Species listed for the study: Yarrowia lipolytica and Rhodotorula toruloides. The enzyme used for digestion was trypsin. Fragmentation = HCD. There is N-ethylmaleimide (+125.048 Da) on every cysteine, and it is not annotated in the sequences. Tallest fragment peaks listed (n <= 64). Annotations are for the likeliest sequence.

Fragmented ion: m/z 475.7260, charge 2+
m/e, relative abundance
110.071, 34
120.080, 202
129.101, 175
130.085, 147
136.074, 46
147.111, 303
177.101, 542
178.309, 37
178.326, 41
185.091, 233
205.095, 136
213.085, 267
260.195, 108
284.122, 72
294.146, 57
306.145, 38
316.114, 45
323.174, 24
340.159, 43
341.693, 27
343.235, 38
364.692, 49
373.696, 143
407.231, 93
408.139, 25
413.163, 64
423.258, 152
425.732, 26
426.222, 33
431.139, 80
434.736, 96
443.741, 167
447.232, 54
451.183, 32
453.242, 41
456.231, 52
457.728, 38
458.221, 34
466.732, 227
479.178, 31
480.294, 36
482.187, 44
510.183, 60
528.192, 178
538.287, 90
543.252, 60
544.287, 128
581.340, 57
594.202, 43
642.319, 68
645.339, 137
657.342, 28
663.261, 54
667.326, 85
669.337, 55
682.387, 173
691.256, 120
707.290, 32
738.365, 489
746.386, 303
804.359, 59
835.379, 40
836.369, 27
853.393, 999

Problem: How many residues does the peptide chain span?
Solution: Residue count: 8.

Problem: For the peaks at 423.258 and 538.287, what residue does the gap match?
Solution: Gap of 115.029 observed, consistent with residue mass 115.027 for aspartate (D).

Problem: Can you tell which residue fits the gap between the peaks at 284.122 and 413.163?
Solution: Between the peaks lies a gap of 129.041, matching glutamate (E), for which the residue mass is 129.043.

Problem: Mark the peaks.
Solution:
y1 +K: 147.111
y2 +L: 260.195
y3 +Y: 423.258
y4 +D: 538.287
y5 +E: 667.326
y6 +A: 738.365
y7 +D: 853.393
b2 +PD: 213.085
b3 +A: 284.122
b4 +E: 413.163
b5 +D: 528.192
b6 +Y: 691.256
y1-H2O: 129.101
y1-NH3: 130.085
y7-H2O: 835.379
y7-NH3: 836.369
b5-H2O: 510.183
a2: 185.091
a6: 663.261
internal-DAE: 316.114
internal-EDY: 408.139
internal-DAED: 431.139
internal-AEDY: 479.178
imm Y: 136.074

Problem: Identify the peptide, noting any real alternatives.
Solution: {"PDAEDYLK": 0.99}